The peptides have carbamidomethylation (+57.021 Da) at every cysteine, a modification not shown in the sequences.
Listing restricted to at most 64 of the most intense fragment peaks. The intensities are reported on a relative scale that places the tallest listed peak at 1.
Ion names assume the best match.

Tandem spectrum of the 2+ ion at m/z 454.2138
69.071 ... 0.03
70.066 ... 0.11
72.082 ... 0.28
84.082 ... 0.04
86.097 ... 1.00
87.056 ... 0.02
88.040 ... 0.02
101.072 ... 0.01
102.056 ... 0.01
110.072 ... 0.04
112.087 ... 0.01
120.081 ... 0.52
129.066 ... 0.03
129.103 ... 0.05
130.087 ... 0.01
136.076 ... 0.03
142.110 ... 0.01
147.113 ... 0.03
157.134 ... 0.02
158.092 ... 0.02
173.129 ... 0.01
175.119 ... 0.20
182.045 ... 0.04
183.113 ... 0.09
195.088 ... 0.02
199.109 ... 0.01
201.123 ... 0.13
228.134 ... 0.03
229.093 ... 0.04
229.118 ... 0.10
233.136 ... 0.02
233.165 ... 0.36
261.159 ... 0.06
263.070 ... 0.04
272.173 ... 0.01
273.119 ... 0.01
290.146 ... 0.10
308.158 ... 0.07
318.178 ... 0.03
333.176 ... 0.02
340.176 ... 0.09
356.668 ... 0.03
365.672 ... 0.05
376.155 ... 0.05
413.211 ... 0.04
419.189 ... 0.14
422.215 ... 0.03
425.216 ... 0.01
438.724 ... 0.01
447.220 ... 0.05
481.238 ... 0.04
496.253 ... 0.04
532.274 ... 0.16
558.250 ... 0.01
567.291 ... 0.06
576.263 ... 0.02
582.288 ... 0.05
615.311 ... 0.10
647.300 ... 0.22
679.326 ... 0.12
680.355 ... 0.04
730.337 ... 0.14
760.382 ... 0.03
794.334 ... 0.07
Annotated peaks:
| m/z | ion |
|---|---|
| 86.10 | imm(L/I) |
| 175.12 | y1 |
| 532.27 | y4 |
| 419.19 | y3 |
| 730.34 | y6-CH4SO |
| 201.12 | a2 |
| 229.12 | b2 |
| 615.31 | y5-CH4SO |
| 290.15 | y2 |
| 794.33 | y6 |
| 376.16 | b3 |
| 422.22 | precursor-CH4SO++ |
| 158.09 | y1-NH3 |
| 88.04 | imm(D) |
| 273.12 | y2-NH3 |
| 102.06 | imm(E) |
| 112.09 | imm(R-NH3) |
Potential peptides:
1. IDM(ox)IEDR | 99%
Calculated mass: 906.4117 Da
Error: +1.5 ppm
Share of listed intensity explained: 43%
Backbone bonds with an ion: 6 of 6
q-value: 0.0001
Protein's organism: Frankia alni
Measured neutral mass: 906.413 Da
Probable second peptide in the scan: FLAENGEK, 2+, precursor 454.23. Ions: y1 147.11, b2 261.16, y3 333.18, y4 447.22, y5 576.26, y6 647.30, y7 760.38

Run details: In terms of species, the sample is from Frankia alni ACN14a. Conditions of this sample: strain: ACN14a. The sample was digested using trypsin. Note that the instrument was Q Exactive.